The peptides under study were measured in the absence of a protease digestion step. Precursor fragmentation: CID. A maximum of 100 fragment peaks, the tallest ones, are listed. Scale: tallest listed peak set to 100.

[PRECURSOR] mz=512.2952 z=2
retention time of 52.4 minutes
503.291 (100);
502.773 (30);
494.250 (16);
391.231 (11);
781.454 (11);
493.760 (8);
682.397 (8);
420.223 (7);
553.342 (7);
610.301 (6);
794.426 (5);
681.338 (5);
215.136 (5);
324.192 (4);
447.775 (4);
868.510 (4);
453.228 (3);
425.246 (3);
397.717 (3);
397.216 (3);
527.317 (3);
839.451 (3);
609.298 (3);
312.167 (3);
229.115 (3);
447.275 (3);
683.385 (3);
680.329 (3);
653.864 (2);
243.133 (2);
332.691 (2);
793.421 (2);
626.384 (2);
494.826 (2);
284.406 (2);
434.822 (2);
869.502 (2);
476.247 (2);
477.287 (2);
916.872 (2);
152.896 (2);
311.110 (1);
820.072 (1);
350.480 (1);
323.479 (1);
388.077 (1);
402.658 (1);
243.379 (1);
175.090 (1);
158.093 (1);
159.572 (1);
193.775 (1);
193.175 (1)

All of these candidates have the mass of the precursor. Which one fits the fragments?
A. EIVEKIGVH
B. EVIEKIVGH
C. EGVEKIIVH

Chosen: A (EIVEKIGVH).

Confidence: 99%
Fragment assignments: 215.14 a2, 243.13 b2, 312.17 y3, 324.19 b3-H2O, 332.69 y6-H2O^2+, 391.23 y7^2+, 425.25 y4, 447.78 y8^2+, 453.23 b4-H2O, 503.29 parent-H2O^2+, 553.34 y5, 682.40 y6, 781.45 y7, 868.51 b8